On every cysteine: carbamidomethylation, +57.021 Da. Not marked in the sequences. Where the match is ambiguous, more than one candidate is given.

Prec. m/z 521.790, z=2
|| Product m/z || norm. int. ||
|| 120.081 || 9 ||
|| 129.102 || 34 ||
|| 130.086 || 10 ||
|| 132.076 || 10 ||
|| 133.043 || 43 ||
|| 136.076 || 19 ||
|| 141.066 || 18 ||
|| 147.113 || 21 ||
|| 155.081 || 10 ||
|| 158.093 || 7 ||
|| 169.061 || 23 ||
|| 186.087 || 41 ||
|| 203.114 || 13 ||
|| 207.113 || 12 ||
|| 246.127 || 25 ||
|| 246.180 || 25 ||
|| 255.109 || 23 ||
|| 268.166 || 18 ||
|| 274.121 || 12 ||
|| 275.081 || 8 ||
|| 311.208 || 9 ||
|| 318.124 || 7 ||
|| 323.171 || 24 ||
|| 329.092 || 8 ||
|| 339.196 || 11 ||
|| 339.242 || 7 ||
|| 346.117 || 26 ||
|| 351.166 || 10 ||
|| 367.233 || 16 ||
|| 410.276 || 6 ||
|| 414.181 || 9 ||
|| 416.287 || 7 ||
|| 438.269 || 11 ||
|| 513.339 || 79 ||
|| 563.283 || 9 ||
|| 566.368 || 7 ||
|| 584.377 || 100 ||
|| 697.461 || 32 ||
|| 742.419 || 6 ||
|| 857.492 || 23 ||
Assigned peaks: [(147.113, "y1+"), (246.180, "y2+"), (416.287, "y4+"), (513.339, "y5+"), (584.377, "y6+"), (697.461, "y7+"), (857.492, "y8+"), (186.087, "b2+"), (346.117, "b3+"), (129.102, "y1-H2O+"), (130.086, "y1-NH3+"), (169.061, "b2-NH3+"), (329.092, "b3-NH3+"), (158.093, "a2+"), (318.124, "a3+"), (155.081, "internal PG"), (246.127, "internal CI-CO"), (268.166, "internal PGI"), (274.121, "internal CI"), (275.081, "internal NC"), (367.233, "internal PGIV"), (133.043, "imm C(cam)")]
Candidates:
* ANCIAPGIVK, probability 0.99
Modified residues: only the fixed ones
Bonds covered: 7 of 9
Neutral mass: 1041.565 Da
Order taken from the database: A1-N2, G7-I8

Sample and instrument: Digest: trypsin. Acquired on Q Exactive HF.